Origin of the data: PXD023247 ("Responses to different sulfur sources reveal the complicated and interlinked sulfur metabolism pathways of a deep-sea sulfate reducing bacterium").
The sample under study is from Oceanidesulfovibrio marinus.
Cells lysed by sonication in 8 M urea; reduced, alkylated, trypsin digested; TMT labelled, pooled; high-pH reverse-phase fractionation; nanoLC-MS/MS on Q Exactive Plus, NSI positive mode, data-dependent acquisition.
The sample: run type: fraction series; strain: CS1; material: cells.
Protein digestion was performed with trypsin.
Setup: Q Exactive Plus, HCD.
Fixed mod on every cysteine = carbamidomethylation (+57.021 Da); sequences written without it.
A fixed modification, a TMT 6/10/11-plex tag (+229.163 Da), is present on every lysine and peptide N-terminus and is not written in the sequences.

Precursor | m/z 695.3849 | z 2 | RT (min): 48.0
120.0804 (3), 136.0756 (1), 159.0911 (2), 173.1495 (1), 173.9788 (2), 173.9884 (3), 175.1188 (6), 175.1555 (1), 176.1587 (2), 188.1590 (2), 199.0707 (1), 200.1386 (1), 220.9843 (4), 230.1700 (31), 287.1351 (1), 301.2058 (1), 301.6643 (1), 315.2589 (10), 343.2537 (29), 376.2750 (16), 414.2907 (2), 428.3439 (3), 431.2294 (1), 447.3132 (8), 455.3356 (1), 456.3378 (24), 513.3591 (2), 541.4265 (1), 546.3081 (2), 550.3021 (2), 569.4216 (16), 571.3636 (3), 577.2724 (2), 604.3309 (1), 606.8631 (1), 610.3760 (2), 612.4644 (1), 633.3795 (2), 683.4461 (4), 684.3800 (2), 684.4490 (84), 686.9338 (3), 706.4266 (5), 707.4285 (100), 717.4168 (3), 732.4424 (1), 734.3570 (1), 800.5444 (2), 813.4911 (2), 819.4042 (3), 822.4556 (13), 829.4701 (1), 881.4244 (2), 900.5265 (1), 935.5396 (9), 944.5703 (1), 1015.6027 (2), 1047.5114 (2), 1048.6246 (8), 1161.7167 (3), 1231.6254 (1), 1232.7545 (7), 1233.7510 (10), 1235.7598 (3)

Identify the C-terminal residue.
Arginine, R.

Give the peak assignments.
y1 (175.1188) | y4 (577.2724) | y6 (819.4042) | y8 (1047.5114) | b1 (343.2537) | b2 (456.3378) | b3 (571.3636) | b4 (684.4490) | b5 (813.4911) | b6 (900.5265) | y2-NH3 (287.1351) | a1 (315.2589) | a2 (428.3439) | imm W (159.0911) | tag ion (230.1700)

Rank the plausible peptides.
1. IIDLESWER [0.99]
Likely also present: LLLDPYAK/2 at m/z 695.94, with y1 (376.2750) | y2 (447.3132) | b3 (569.4216) | y3 (610.3760) | y4 (707.4285) | y5 (822.4556) | y6 (935.5396) | b6 (944.5703) | b7 (1015.6027) | y7 (1048.6246)